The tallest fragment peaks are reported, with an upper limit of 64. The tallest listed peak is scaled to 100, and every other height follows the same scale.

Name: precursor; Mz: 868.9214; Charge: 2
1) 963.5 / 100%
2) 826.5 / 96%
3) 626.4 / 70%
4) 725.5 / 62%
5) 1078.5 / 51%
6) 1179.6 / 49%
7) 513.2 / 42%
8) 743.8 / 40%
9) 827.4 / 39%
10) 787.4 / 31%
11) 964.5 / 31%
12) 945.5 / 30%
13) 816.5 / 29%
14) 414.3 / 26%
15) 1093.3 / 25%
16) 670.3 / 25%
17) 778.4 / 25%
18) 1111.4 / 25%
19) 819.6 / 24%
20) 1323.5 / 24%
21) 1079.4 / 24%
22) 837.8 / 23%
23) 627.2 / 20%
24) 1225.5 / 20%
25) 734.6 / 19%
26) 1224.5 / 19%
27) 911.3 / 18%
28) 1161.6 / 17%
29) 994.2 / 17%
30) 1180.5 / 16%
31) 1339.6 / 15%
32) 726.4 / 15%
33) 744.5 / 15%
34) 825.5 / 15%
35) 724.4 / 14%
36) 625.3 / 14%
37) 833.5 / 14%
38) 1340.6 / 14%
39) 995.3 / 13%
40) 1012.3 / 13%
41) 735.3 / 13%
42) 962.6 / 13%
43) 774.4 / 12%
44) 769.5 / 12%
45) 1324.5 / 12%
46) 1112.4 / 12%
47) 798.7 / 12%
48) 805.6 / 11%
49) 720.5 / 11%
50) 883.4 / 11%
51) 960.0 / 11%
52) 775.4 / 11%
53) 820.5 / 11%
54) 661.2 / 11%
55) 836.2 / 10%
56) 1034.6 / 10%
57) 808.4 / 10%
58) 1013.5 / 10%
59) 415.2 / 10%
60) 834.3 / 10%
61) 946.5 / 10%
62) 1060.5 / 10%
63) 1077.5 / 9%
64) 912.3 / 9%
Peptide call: YSFC[Carbamidomethyl]TDHTVLVQTR[Label:13C(6)15N(4)] (firm)
Backbone bonds with an ion: 11 of 13; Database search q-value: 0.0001; Source protein: Fibronectin (FN1, P02751); Location: 398-411; Taxon: Homo sapiens
Fragment ions:
414.3: y3
415.2: y3 M+1
513.2: y4
626.4: y5
627.2: y5 M+1
670.3: y11²⁺
725.5: y6
726.4: y6 M+1
743.8: y12²⁺
787.4: y13²⁺
808.4: y7-H2O
826.5: y7
827.4: y7 M+1
911.3: b7
912.3: b7 M+1
945.5: y8-H2O
963.5: y8
964.5: y8 M+1
994.2: b8-H2O
995.3: b8-H2O M+1
1012.3: b8
1013.5: b8 M+1
1060.5: y9-H2O
1078.5: y9
1079.4: y9 M+1
1093.3: b9-H2O
1111.4: b9
1112.4: b9 M+1
1161.6: y10-H2O
1179.6: y10
1180.5: y10 M+1
1224.5: b10
1323.5: b11
1324.5: b11 M+1
1339.6: y11
1340.6: y11 M+1

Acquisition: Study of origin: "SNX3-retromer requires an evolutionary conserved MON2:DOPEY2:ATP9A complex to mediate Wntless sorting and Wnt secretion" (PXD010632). Organism: Homo sapiens. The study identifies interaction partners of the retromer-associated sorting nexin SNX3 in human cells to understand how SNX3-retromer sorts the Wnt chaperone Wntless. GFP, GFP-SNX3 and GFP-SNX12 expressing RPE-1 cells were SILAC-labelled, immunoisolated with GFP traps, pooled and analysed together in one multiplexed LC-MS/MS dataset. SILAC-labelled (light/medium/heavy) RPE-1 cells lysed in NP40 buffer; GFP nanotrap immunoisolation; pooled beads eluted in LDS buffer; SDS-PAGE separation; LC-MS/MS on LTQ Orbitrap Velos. Conditions of this sample: strain: RPE-1; material: cell lysate; extract: GFP nanotrap immunoprecipitation; silac channels: GFP (light), GFP-SNX3 (medium), GFP-SNX12 (heavy). Digest: trypsin. Peptides were fragmented with CID and the spectra were recorded on LTQ Orbitrap Velos. Fragments were measured at unit resolution, so match them within 0.5 m/z.